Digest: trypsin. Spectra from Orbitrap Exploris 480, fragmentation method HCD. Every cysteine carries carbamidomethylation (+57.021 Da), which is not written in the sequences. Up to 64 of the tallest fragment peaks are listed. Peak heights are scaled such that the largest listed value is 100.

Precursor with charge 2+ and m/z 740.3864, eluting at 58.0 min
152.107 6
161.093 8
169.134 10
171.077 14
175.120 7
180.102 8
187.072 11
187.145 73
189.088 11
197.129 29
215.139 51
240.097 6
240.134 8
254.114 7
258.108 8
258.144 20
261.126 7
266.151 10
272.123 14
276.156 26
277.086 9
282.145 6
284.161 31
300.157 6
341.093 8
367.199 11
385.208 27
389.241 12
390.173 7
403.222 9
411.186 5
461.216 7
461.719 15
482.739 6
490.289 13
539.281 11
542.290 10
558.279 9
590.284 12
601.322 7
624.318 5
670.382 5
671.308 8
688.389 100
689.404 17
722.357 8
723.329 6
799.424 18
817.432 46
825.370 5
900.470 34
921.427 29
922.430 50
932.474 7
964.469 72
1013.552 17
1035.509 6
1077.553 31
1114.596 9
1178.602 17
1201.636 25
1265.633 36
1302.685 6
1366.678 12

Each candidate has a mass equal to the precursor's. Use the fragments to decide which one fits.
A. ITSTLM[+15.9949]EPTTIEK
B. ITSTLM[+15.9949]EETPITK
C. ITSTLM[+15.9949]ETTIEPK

Pick A, ITSTLM[+15.9949]EPTTIEK. Per candidate, the matched b and y ions number 14 for A, 12 for B and 11 for C.

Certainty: 0.99
Assigned peaks: 161.093 -> int TS-CO | 171.077 -> int TS-H2O | 187.145 -> a2 | 189.088 -> int TS | 197.129 -> b2-H2O | 215.139 -> b2 | 258.144 -> y2-H2O | 261.126 -> int LM[+15.9949] | 276.156 -> y2 | 277.086 -> int M[+15.9949]E | 282.145 -> int PTT-H2O | 284.161 -> b3-H2O | 300.157 -> int PTT | 385.208 -> b4-H2O | 389.241 -> y3 | 390.173 -> int LM[+15.9949]E | 403.222 -> b4 | 482.739 -> y8++ | 490.289 -> y4 | 539.281 -> y9++ | 624.318 -> y11-H2O++ | 670.382 -> y6-H2O | 688.389 -> y6 | 799.424 -> y7-H2O | 817.432 -> y7 | 900.470 -> y8-CH4SO | 964.469 -> y8 | 1013.552 -> y9-CH4SO | 1077.553 -> y9 | 1114.596 -> y10-CH4SO | 1178.602 -> y10 | 1201.636 -> y11-CH4SO | 1265.633 -> y11 | 1302.685 -> y12-CH4SO | 1366.678 -> y12